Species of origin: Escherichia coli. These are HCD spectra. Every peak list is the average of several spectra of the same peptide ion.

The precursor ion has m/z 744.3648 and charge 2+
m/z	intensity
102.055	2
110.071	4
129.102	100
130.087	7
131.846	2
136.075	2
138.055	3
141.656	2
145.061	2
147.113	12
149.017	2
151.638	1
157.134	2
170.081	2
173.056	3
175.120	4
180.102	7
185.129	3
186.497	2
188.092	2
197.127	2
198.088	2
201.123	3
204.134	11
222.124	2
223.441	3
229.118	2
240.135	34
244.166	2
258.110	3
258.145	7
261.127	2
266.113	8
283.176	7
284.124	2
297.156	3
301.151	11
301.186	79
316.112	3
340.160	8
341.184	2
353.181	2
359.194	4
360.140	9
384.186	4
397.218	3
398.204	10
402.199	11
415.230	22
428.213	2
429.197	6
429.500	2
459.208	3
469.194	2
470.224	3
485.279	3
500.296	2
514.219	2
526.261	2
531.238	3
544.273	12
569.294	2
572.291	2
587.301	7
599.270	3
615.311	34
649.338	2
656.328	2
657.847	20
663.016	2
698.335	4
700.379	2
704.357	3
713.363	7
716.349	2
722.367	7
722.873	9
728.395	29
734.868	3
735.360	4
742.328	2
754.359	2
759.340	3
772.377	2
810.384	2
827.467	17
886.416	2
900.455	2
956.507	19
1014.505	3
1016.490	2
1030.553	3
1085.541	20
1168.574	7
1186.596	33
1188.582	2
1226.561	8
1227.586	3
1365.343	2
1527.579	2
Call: EK[Carboxy]TEEVIAENPGK
Probability correct: 99%
PTMs: carboxylation on K2
Explained intensity: 61%
Protein match: 6-phosphogluconate dehydrogenase, decarboxylating (gnd, P00350)
Location: 37-49
Taxon: Escherichia coli
Stretches of unproven order: E1-K2
Peaks accounted for: y1-18 (129.102), y3 (301.186), y6 (615.311), y11 (1186.596), y7 (728.395), y4 (415.230), y10 (1085.541), y9 (956.507), y8 (827.467), y1 (147.113), y5 (544.273), y2 (204.134), y4-17 (398.204), TEE internal (360.140), y1-17 (130.087), y3-18 (283.176), precursor-18^2+ (735.360), EV-28 internal (201.123), TEEV internal (459.208), IA internal (185.129), y4-18 (397.218), b2-18 (284.124), b7-18^2+ (428.213), EV internal (229.118), y5-18 (526.261), b6-18 (742.328), IA-28 internal (157.134), b4-18 (514.219), a1 (102.055)